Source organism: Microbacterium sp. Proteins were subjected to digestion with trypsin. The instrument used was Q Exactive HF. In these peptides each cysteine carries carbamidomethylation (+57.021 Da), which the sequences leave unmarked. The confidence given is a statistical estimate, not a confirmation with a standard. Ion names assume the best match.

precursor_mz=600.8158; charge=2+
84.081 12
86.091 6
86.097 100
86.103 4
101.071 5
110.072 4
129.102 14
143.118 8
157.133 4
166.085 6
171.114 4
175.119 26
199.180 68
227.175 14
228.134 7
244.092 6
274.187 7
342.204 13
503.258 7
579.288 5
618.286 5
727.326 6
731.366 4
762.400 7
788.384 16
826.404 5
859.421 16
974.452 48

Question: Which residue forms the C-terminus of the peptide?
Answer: R, that is, arginine.

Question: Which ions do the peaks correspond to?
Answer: 175.12 y1 | 503.26 y4 | 618.29 y5 | 731.37 y6 | 788.38 y7 | 859.42 y8 | 974.45 y9 | 227.18 b2 | 342.20 b3 | 199.18 a2 | 143.12 internal GL-CO | 171.11 internal GL | 244.09 internal DAG | 86.10 imm. L/I | 101.07 imm. Q

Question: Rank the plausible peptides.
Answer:
1) LIDAGLDEQAR (99%)